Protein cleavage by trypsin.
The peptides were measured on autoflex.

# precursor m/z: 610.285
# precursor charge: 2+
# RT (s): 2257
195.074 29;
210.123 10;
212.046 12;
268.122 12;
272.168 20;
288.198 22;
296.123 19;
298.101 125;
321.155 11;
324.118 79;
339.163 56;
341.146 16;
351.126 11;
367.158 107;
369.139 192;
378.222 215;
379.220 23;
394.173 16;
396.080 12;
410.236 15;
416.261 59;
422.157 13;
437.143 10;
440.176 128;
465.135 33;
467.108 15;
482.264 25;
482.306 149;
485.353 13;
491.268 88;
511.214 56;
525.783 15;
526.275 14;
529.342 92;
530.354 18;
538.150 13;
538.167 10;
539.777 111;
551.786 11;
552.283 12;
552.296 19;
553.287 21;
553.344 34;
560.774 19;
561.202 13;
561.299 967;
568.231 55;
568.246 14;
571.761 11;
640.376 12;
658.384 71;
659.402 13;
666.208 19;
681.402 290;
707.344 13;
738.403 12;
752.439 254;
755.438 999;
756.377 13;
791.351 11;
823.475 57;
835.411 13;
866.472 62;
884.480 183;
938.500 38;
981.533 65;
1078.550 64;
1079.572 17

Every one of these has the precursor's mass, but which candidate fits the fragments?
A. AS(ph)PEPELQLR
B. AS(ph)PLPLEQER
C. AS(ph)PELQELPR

AS(ph)PEPELQLR, listed as A.

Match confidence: 0.99
Fragment ions:
288.198 → y2
367.158 → b4-H3PO4
378.222 → y6²⁺
416.261 → y3
437.143 → a4
465.135 → b4
482.264 → y8-H2O²⁺
491.268 → y8²⁺
525.783 → y9-H3PO4²⁺
529.342 → y4
561.299 → parent-H3PO4²⁺
640.376 → y5-H2O
658.384 → y5
738.403 → y6-NH3
755.438 → y6
866.472 → y7-H2O
884.480 → y7
981.533 → y8